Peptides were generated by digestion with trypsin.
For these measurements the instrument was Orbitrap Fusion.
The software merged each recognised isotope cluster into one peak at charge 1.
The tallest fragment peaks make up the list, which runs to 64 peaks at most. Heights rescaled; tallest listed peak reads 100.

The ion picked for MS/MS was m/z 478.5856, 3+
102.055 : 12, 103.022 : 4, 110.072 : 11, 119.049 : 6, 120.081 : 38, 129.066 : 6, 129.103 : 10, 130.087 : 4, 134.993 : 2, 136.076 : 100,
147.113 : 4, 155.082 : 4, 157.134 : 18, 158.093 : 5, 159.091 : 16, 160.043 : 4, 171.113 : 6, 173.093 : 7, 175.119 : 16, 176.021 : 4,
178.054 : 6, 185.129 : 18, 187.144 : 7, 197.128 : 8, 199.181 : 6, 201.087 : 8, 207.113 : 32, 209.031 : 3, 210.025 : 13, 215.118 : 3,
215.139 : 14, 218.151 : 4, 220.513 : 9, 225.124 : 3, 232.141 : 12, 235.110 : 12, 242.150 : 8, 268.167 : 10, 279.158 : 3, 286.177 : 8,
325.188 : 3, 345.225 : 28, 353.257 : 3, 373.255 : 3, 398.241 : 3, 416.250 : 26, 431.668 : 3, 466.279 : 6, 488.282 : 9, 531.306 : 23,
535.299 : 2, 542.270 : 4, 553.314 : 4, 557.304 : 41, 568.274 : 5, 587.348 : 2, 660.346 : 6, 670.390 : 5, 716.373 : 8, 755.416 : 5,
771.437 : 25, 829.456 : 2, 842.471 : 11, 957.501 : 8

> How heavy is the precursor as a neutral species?
1432.735 Da. Working: subtract the proton mass 1.00728 from the m/z, then multiply by 3.

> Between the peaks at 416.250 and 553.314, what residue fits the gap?
Between the peaks lies a gap of 137.064, matching histidine (H), for which the residue mass is 137.059.

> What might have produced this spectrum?
1) YAELGALYHPTAK - 99%

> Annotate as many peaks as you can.
y(1)+ = 147.113, y(2)+ = 218.151, y(4)+ = 416.250, y(5)+ = 553.314, y(6)+ = 716.373, y(7)+ = 829.456, y(9)+ = 957.501, b(2)+ = 235.110, y(1)-H2O+ = 129.103, y(1)-NH3+ = 130.087, y(4)-H2O+ = 398.241, y(5)-H2O+ = 535.299, a(2)+ = 207.113, int(LGA) = 242.150, imm E = 102.055, imm H = 110.072, imm Y = 136.076